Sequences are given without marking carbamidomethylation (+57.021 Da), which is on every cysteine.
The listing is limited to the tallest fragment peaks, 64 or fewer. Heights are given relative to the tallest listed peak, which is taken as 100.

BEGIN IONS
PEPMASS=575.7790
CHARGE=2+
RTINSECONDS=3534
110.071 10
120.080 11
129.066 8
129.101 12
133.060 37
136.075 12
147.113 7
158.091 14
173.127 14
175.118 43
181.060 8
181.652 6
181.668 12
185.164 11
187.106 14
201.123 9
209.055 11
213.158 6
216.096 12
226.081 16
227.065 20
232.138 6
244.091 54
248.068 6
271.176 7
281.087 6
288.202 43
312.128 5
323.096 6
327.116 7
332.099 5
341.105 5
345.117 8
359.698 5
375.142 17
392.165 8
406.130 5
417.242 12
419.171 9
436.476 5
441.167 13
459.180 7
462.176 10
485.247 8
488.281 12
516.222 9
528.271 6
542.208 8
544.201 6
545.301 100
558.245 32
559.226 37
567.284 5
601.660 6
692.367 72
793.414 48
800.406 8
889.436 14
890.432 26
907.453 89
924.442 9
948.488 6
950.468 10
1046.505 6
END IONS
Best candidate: DQNTFGAELR
Estimated probability: 0.99
Chemical formula: C48H75N15O18; Intensity explained: 58%; Bonds covered: 8 of 9; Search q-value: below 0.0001; Source protein: Putative isocitrate lyase subunit B (aceAb, O07717); Protein positions: 307-316; Taxon: Mycobacterium tuberculosis; Precursor neutral mass: 1149.543 Da
Explained peaks: 120.080 = imm F; 129.066 = GA internal; 158.091 = y(1)-NH3; 175.118 = y(1); 216.096 = a(2); 226.081 = b(2)-H2O; 227.065 = b(2)-NH3; 244.091 = b(2); 271.176 = y(2)-NH3; 288.202 = y(2); 341.105 = b(3)-NH3; 417.242 = y(3); 441.167 = b(4)-H2O; 459.180 = b(4); 488.281 = y(4); 528.271 = y(5)-NH3; 545.301 = y(5); 692.367 = y(6); 793.414 = y(7); 890.432 = y(8)-NH3; 907.453 = y(8)

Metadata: The sample was prepared from Mycobacterium tuberculosis H37Rv. The proteins were cleaved with trypsin. The data come from Orbitrap Eclipse.